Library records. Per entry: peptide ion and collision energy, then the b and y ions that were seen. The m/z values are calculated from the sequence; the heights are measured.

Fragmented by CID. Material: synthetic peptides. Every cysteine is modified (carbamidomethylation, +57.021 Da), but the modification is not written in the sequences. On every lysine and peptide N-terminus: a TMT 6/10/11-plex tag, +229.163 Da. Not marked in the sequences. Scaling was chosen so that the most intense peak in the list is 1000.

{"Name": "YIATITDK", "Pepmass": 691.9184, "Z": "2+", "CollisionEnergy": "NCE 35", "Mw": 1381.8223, "mzs": [376.276, 393.234, 439.263, 491.303, 495.805, 506.318, 577.355, 592.350, 705.434, 791.486, 806.482, 877.519, 892.534, 990.603, 1007.561], "intensities": [1000, 530, 10, 160, 20, 460, 470, 450, 180, 210, 370, 570, 100, 450, 810], "assignment": ["y1", "b1", "y6 2+", "y2", "y7 2+", "b2", "b3", "y3", "y4", "b5", "y5", "y6", "b6", "y7", "b7"]}

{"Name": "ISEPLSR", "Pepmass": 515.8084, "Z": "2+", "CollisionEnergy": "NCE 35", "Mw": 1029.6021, "mzs": [175.119, 262.151, 343.254, 430.286, 472.288, 559.329, 601.330, 656.382, 688.362, 769.466, 856.498], "intensities": [110, 20, 160, 140, 1000, 990, 70, 60, 370, 330, 260], "assignment": ["y1", "y2", "b1", "b2", "y4", "b3", "y5", "b4", "y6", "b5", "b6"]}

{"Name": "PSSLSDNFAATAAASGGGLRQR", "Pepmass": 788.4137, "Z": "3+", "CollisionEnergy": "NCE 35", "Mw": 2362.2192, "mzs": [230.143, 303.178, 343.706, 372.217, 414.255, 415.733, 451.252, 486.770, 501.287, 522.289, 572.363, 608.331, 614.371, 629.384, 643.850, 686.406, 701.403, 717.384, 743.427, 774.406, 816.430, 830.459, 831.919, 875.435, 901.496, 930.473, 931.977, 972.533, 975.493, 1019.009, 1031.032, 1043.570, 1077.541, 1095.061, 1144.618, 1148.578, 1215.655, 1219.616, 1320.663, 1391.700, 1547.804], "intensities": [62, 50, 25, 38, 62, 38, 38, 38, 75, 62, 88, 50, 238, 25, 112, 50, 150, 112, 100, 1000, 562, 100, 125, 238, 100, 363, 175, 75, 238, 200, 225, 50, 112, 438, 38, 125, 25, 112, 38, 25, 25], "assignment": ["y3 2+", "y2", "y6 2+", "y7 2+", "b2", "y8 2+", "y9 2+", "y10 2+", "b3", "y11 2+", "y4", "y13 2+", "b4", "y5", "y14 2+", "y6", "b5", "y15 2+", "y7", "y16 2+", "b6", "y8", "y17 2+", "y18 2+", "y9", "b7", "y19 2+", "y10", "y20 2+", "y21 2+", "b20 2+", "y11", "b8", "b21 2+", "y12", "b9", "y13", "b10", "b11", "b12", "y16"]}

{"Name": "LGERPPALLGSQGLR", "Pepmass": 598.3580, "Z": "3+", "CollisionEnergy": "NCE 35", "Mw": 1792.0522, "mzs": [175.119, 343.254, 345.224, 400.276, 440.266, 473.283, 475.785, 506.301, 529.318, 532.327, 554.827, 560.315, 588.869, 617.337, 632.878, 660.896, 685.419, 697.399, 724.925, 725.910, 730.421, 753.435, 782.472, 809.978, 843.505, 914.542, 1011.595, 1063.646, 1108.647], "intensities": [46, 368, 34, 57, 34, 23, 69, 57, 172, 172, 264, 57, 184, 529, 172, 103, 115, 23, 287, 414, 322, 1000, 241, 540, 184, 46, 69, 23, 276], "assignment": ["y1", "b1", "y3", "b2", "b6 2+", "y4", "b7 2+", "y10 2+", "b3", "b8 2+", "y11 2+", "y5", "b9 2+", "y6", "y12 2+", "b11 2+", "b4", "y13 2+", "b12 2+", "y14 2+", "y7", "b13 2+", "b5", "b14 2+", "y8", "y9", "y10", "b8", "y11"]}

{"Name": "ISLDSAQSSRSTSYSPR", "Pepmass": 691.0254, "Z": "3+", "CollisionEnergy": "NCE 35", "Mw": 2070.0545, "mzs": [272.172, 343.254, 359.204, 430.286, 477.244, 520.760, 522.267, 543.370, 564.276, 609.299, 628.305, 637.849, 658.397, 663.823, 681.365, 707.339, 710.347, 731.889, 745.429, 764.853, 775.405, 797.379, 816.466, 821.395, 856.936, 864.911, 900.452, 944.525, 948.979, 1031.557], "intensities": [40, 90, 30, 50, 10, 40, 40, 60, 40, 60, 50, 140, 880, 150, 70, 1000, 80, 30, 80, 50, 90, 160, 110, 60, 90, 530, 420, 70, 110, 20], "assignment": ["y2", "b1", "y3", "b2", "y8 2+", "y9 2+", "y4", "b3", "y10 2+", "y5", "y11 2+", "b10 2+", "b4", "y12 2+", "b11 2+", "y13 2+", "y6", "b12 2+", "b5", "y14 2+", "b13 2+", "y7", "b6", "y15 2+", "b14 2+", "y16 2+", "b15 2+", "b7", "b16 2+", "b8"]}

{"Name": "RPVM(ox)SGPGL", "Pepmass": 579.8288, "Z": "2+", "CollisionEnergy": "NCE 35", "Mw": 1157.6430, "mzs": [189.123, 286.176, 343.198, 365.218, 386.271, 408.734, 430.230, 437.244, 483.324, 485.771, 514.281, 582.393, 729.428, 773.386, 816.460, 873.481, 1027.556], "intensities": [20, 560, 220, 140, 740, 180, 130, 360, 100, 300, 1000, 10, 130, 400, 70, 300, 20], "assignment": ["y2", "y3", "y4", "b4 2+", "b1", "b5 2+", "y5", "b6 2+", "b2", "b7 2+", "b8 2+", "b3", "b4", "y8", "b5", "b6", "b8"]}

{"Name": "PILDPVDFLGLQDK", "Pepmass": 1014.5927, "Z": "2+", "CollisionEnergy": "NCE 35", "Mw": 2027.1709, "mzs": [376.276, 440.307, 491.303, 525.313, 553.391, 619.361, 668.418, 732.445, 789.467, 864.539, 902.551, 979.566, 1049.619, 1126.635, 1164.646, 1239.719, 1360.767, 1409.824, 1475.794, 1537.883, 1588.878, 1652.910], "intensities": [130, 100, 20, 20, 90, 40, 1000, 20, 120, 40, 40, 250, 310, 30, 40, 50, 760, 30, 60, 20, 40, 60], "assignment": ["y1", "b2", "y2", "y7 2+", "b3", "y3", "b4", "y4", "y5", "b6", "y6", "b7", "y7", "b8", "y8", "b9", "y10", "b11", "y11", "b12", "y12", "b13"]}

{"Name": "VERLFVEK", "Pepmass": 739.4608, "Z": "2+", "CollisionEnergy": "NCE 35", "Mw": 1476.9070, "mzs": [329.239, 376.276, 437.771, 458.281, 487.305, 505.318, 510.824, 551.827, 575.345, 604.387, 614.382, 727.466, 751.455, 864.539, 874.535, 973.603, 1020.640, 1102.646, 1149.683], "intensities": [110, 940, 30, 240, 110, 300, 1000, 350, 110, 270, 270, 80, 270, 430, 120, 220, 200, 850, 80], "assignment": ["b1", "y1", "b5 2+", "b2", "b6 2+", "y2", "y6 2+", "b7 2+", "y7 2+", "y3", "b3", "b4", "y4", "y5", "b5", "b6", "y6", "b7", "y7"]}

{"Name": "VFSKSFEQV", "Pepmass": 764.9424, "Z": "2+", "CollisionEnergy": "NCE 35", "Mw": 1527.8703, "mzs": [329.239, 460.802, 476.307, 504.318, 563.339, 577.852, 600.827, 642.374, 706.403, 920.597, 966.546, 1007.629, 1053.578, 1154.697, 1200.646, 1283.740], "intensities": [100, 60, 60, 40, 100, 170, 10, 600, 1000, 20, 50, 20, 110, 20, 260, 40], "assignment": ["b1", "b4 2+", "b2", "b5 2+", "b3", "b6 2+", "y8 2+", "b7 2+", "b8 2+", "b4", "y6", "b5", "y7", "b6", "y8", "b7"]}

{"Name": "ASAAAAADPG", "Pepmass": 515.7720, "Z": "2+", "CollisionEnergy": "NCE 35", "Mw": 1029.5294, "mzs": [173.092, 288.119, 301.207, 359.156, 430.193, 459.276, 501.230, 530.314, 601.351, 672.388, 743.425, 858.452], "intensities": [330, 100, 20, 30, 60, 10, 170, 20, 60, 60, 160, 1000], "assignment": ["y2", "y3", "b1", "y4", "y5", "b3", "y6", "b4", "b5", "b6", "b7", "b8"]}